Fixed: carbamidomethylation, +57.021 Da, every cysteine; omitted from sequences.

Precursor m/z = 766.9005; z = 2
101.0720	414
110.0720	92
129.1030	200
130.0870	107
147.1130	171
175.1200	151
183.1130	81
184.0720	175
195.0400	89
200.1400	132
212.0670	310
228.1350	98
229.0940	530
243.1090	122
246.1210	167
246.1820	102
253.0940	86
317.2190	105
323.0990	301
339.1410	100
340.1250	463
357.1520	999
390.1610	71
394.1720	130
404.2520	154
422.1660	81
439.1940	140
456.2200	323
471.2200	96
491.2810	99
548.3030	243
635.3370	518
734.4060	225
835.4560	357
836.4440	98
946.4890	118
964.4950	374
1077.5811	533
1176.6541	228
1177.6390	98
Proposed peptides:
- NNQVLETVSGSSAVK (very strong)
Modified residues: none; Formula: C63H109N19O25; Calculated mass: 1531.7842 Da; Bonds covered: 13 of 14; From protein: Thioredoxin (NCU09803, Q7SDJ8); Protein positions: 90-104; Measured neutral mass: 1531.786 Da
Peak annotations:
imm(Q)	101.0720
y1-H2O	129.1030
y1-NH3	130.0870
y1	147.1130
int QV-CO	200.1400
b2-NH3	212.0670
int QV	228.1350
b2	229.0940
int NQ	243.1090
y2	246.1820
y3	317.2190
b3-H2O	339.1410
b3-NH3	340.1250
b3	357.1520
y4	404.2520
b4-NH3	439.1940
b4	456.2200
y5	491.2810
y6	548.3030
y7	635.3370
y8	734.4060
y9	835.4560
y10-H2O	946.4890
y10	964.4950
y11	1077.5811
y12	1176.6541

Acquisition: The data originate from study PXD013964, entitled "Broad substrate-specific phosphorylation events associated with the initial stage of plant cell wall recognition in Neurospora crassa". Sample organism: Neurospora crassa. The sample: strain: FGSC 2489; genotype: wild type; medium: Vogel's salts, pre-grown on 2% sucrose; treatment: cellobiose; dose: 0.5%; time: 2 minute. The enzyme used for digestion was trypsin. Measurements were performed with Q Exactive as the instrument.